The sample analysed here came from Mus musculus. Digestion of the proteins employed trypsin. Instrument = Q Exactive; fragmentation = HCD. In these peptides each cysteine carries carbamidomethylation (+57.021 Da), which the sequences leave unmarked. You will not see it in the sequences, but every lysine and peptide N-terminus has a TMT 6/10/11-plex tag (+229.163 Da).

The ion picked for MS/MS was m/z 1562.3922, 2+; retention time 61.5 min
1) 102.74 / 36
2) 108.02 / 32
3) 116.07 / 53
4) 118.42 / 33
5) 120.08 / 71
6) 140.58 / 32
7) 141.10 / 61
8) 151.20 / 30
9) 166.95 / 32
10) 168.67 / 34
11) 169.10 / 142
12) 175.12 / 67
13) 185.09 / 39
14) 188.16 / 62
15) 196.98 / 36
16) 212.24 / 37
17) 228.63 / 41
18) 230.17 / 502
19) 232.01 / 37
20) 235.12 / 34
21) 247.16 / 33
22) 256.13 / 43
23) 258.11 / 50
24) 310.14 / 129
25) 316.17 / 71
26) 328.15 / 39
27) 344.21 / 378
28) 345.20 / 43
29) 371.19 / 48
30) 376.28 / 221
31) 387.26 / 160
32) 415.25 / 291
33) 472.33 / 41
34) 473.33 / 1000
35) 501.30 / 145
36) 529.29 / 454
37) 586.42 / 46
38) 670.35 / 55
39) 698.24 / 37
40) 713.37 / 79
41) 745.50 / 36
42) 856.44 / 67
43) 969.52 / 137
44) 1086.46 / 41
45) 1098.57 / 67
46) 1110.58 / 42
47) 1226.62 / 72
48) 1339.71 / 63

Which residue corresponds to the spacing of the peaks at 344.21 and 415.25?
Gap of 71.04 observed, consistent with residue mass 71.04 for alanine (A).

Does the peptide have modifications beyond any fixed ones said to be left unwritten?
Yes, the peptide has methylation on E6.

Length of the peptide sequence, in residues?
It contains 25 residues.

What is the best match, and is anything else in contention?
{"NANPSE[Methyl]LEQIVLSPAFILAAESLPK": "fairly high, 90%"}

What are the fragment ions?
y2 473.33
whole tag 230.17
b3 529.29
b1 344.21
b2 415.25
y1 376.28
a2 387.26
a3 501.30
PA internal 169.10
b7 969.52
PSE[Methyl]-H2O internal 310.14
b5 713.37
b9 1226.62
PAF internal 316.17
F immonium 120.08
b8 1098.57
b6 856.44
b10 1339.71
PA-CO internal 141.10
EQ internal 258.11
LEQ internal 371.19
y3 586.42
SPA internal 256.13
PS internal 185.09
PSE[Methyl] internal 328.15

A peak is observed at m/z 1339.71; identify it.
That peak, m/z 1339.71, is b10: the first 10 residues (NANPSELEQI), charge 1+.